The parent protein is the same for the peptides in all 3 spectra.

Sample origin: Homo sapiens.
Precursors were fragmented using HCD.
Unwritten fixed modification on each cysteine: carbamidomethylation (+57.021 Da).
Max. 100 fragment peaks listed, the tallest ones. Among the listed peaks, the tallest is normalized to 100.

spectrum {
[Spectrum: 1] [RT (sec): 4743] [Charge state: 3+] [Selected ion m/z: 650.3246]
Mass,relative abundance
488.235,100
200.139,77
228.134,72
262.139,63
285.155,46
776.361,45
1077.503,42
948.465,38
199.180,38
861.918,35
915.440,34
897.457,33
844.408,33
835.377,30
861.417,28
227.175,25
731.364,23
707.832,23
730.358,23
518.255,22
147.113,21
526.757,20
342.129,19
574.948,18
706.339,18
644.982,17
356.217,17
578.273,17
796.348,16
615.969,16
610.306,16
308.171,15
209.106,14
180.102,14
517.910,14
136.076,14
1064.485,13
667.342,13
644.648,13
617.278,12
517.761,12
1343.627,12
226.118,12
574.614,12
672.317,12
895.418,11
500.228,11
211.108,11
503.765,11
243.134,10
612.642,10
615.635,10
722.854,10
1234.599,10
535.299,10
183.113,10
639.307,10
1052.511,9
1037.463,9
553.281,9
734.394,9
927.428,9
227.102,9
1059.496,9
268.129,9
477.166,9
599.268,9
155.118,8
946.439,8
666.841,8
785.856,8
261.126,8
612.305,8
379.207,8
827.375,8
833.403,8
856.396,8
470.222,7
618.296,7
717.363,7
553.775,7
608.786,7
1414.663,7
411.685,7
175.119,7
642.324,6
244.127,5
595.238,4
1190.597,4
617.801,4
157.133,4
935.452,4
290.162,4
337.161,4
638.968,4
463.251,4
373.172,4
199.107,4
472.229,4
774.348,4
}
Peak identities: 147.113 -> y1; 262.139 -> y2; 488.235 -> y4; 617.278 -> y5; 730.358 -> y6; 844.408 -> y7; 915.440 -> y8; 1052.511 -> y9; 526.757 -> y9^2; 1343.627 -> y12; 672.317 -> y12^2; 1414.663 -> y13; 707.832 -> y13^2; 776.361 -> y14^2; 861.417 -> y16^2; 574.614 -> y16^3; 612.305 -> y17^3; 228.134 -> b2; 285.155 -> b3; 535.299 -> b5; 734.394 -> b8; 897.457 -> b9; 517.761 -> b10^2; 553.281 -> b11^2; 610.306 -> b12^2; 666.841 -> b13^2; 731.364 -> b14^2; 244.127 -> y2-H2O; 373.172 -> y3-H2O; 470.222 -> y4-H2O; 599.268 -> y5-H2O; 827.375 -> y7-NH3; 211.108 -> b2-NH3; 268.129 -> b3-NH3; 717.363 -> b8-NH3; 722.854 -> b14-NH3^2; 200.139 -> a2; 644.648 -> prec-NH3^3; 199.107 -> EP-CO internal; 227.102 -> EP internal; 243.134 -> LE internal; 308.171 -> GIH internal; 337.161 -> HAGA internal; 342.129 -> PED internal; 379.207 -> GIHA internal; 136.076 -> immonium Y; 574.948 -> y16^3 iso1; 612.642 -> y17^3 iso1; 644.982 -> prec-NH3^3 iso1; 667.342 -> b13^2 iso1; 861.918 -> y16^2 iso1
Sequence: NLGIHAGAYHANLEPEDK (prob. 99%)

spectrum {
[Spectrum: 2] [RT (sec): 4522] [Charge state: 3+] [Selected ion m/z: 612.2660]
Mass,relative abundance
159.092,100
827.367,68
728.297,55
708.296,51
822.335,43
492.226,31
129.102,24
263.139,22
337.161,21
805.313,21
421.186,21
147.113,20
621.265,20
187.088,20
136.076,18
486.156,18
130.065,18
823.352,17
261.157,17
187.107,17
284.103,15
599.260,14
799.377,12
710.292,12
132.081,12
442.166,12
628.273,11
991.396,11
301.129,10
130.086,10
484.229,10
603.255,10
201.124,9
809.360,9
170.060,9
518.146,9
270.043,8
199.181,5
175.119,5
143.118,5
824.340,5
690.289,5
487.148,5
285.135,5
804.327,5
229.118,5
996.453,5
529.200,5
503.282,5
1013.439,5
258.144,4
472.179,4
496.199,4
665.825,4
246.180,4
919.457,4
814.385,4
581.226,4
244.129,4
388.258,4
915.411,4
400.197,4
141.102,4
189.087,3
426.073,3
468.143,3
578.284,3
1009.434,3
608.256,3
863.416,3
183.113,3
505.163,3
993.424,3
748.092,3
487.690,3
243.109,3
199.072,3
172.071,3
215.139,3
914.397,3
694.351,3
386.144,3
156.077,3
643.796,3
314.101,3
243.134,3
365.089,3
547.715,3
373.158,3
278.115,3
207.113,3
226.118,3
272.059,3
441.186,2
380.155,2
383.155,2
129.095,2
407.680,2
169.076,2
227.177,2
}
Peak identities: 147.113 -> y1; 261.157 -> y2; 421.186 -> y3; 492.226 -> y4; 621.265 -> y5; 708.296 -> y6; 822.335 -> y7; 337.161 -> b3; 484.229 -> b4; 599.260 -> b5; 728.297 -> b6; 827.367 -> b7; 1013.439 -> b8; 129.102 -> y1-H2O; 130.086 -> y1-NH3; 244.129 -> y2-NH3; 603.255 -> y5-H2O; 690.289 -> y6-H2O; 804.327 -> y7-H2O; 805.313 -> y7-NH3; 991.396 -> y8-NH3; 496.199 -> y8-NH3^2; 710.292 -> b6-H2O; 809.360 -> b7-H2O; 799.377 -> a7; 201.124 -> EV-CO internal; 229.118 -> EV internal; 285.135 -> HF internal; 301.129 -> WN internal; 400.197 -> VWN internal; 529.200 -> HFDE internal; 159.092 -> immonium W
Sequence: AQHFDEVWNSEACNK (prob. 99%)

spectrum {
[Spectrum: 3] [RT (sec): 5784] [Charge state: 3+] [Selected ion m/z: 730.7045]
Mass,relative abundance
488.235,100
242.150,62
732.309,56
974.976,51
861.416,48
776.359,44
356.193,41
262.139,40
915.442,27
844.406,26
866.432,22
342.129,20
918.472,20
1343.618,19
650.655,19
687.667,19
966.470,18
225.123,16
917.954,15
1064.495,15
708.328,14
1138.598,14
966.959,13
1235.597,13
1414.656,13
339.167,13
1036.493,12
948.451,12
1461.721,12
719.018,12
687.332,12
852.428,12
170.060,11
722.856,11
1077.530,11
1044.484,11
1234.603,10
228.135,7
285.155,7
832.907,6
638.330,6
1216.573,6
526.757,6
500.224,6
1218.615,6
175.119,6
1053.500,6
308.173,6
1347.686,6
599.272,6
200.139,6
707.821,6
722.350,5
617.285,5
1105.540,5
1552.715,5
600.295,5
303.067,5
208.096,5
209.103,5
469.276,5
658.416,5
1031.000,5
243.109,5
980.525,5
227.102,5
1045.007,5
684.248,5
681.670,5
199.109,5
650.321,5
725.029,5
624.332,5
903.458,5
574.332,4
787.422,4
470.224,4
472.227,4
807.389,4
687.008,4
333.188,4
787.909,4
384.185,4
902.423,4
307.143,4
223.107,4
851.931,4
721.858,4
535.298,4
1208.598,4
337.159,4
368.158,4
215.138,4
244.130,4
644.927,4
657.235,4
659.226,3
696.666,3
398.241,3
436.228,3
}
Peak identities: 262.139 -> y2; 488.235 -> y4; 617.285 -> y5; 844.406 -> y7; 915.442 -> y8; 526.757 -> y9^2; 1343.618 -> y12; 1414.656 -> y13; 776.359 -> y14^2; 832.907 -> y15^2; 861.416 -> y16^2; 917.954 -> y17^2; 974.976 -> y18^2; 650.321 -> y18^3; 242.150 -> b2; 356.193 -> b3; 469.276 -> b4; 1138.598 -> b11; 638.330 -> b12^2; 787.422 -> b15^2; 851.931 -> b16^2; 244.130 -> y2-H2O; 470.224 -> y4-H2O; 599.272 -> y5-H2O; 966.470 -> y18-NH3^2; 225.123 -> b2-NH3; 339.167 -> b3-NH3; 721.858 -> b14-H2O^2; 722.350 -> b14-NH3^2; 725.029 -> prec-NH3^3; 199.109 -> EP-CO internal; 200.139 -> NL-CO internal; 209.103 -> HA internal; 227.102 -> EP internal; 228.135 -> NL internal; 243.109 -> QN internal; 285.155 -> NLG internal; 308.173 -> GIH internal; 337.159 -> HAGA internal; 342.129 -> PED internal; 398.241 -> NLGI internal; 436.228 -> HANL internal
Sequence: LQNLGIHAGAYHANLEPEDK (prob. 99%)

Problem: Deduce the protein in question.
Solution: ATP-dependent DNA helicase Q1 (RECQL, P46063).

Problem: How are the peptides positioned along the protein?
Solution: LQNLGIHAGAYHANLEPEDK (334-353), NLGIHAGAYHANLEPEDK (336-353), AQHFDEVWNSEACNK (459-473).

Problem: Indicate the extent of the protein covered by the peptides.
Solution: Of the 649 residues in the protein, the peptides cover 35, or 5%.